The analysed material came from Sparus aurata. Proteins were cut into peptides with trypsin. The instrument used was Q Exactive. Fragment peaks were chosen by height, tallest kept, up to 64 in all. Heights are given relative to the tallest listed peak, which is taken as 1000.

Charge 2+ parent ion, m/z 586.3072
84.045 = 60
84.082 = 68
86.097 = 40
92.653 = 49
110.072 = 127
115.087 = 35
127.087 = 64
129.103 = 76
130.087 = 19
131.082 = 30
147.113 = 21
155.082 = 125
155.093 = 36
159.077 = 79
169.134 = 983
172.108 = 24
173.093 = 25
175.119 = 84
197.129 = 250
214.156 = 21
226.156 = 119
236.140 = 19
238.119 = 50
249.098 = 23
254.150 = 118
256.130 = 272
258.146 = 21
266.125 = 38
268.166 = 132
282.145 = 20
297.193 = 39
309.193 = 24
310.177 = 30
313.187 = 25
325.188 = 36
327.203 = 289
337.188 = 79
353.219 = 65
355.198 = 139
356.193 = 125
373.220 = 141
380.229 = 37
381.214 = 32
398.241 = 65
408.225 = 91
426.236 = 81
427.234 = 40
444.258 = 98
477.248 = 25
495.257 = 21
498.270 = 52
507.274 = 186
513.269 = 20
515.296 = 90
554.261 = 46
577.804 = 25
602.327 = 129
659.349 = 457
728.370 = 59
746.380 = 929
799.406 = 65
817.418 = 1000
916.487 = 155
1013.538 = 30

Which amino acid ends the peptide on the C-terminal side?
R (arginine).

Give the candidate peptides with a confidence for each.
TGPVASGSAAPTR
Est. probability: 99%

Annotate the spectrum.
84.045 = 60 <n/a>
84.082 = 68 <n/a>
86.097 = 40 <n/a>
92.653 = 49 <n/a>
110.072 = 127 <n/a>
115.087 = 35 <n/a>
127.087 = 64 <int. GP-CO>
129.103 = 76 <n/a>
130.087 = 19 <n/a>
131.082 = 30 <a2>
147.113 = 21 <n/a>
155.082 = 125 <int. GP>
155.093 = 36 <n/a>
159.077 = 79 <b2>
169.134 = 983 <int. PV-CO>
172.108 = 24 <n/a>
173.093 = 25 <n/a>
175.119 = 84 <y1>
197.129 = 250 <int. PV>
214.156 = 21 <n/a>
226.156 = 119 <n/a>
236.140 = 19 <n/a>
238.119 = 50 <b3-H2O>
249.098 = 23 <n/a>
254.150 = 118 <int. GPV>
256.130 = 272 <b3>
258.146 = 21 <int. VAS>
266.125 = 38 <n/a>
268.166 = 132 <int. PVA>
282.145 = 20 <n/a>
297.193 = 39 <n/a>
309.193 = 24 <n/a>
310.177 = 30 <n/a>
313.187 = 25 <n/a>
325.188 = 36 <int. GPVA>
327.203 = 289 <a4>
337.188 = 79 <b4-H2O>
353.219 = 65 <n/a>
355.198 = 139 <b4>
356.193 = 125 <y3-NH3>
373.220 = 141 <y3>
380.229 = 37 <n/a>
381.214 = 32 <n/a>
398.241 = 65 <a5>
408.225 = 91 <b5-H2O>
426.236 = 81 <b5>
427.234 = 40 <y4-NH3>
444.258 = 98 <y4>
477.248 = 25 <n/a>
495.257 = 21 <b6-H2O>
498.270 = 52 <y5-NH3>
507.274 = 186 <y11++>
513.269 = 20 <b6>
515.296 = 90 <y5>
554.261 = 46 <n/a>
577.804 = 25 <n/a>
602.327 = 129 <y6>
659.349 = 457 <y7>
728.370 = 59 <n/a>
746.380 = 929 <y8>
799.406 = 65 <n/a>
817.418 = 1000 <y9>
916.487 = 155 <y10>
1013.538 = 30 <y11>

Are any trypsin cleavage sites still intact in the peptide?
No, none.

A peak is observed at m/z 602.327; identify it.
m/z 602.327 is due to y6, that is, the last 6 residues (SAAPTR), charge 1+.

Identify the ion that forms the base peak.
The peak at m/z 817.418 is assigned to y9, which represents the last 9 residues (ASGSAAPTR), charge 1+.

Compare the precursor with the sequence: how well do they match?
Since the calculated m/z is 586.3069, the error works out to +0.5 ppm.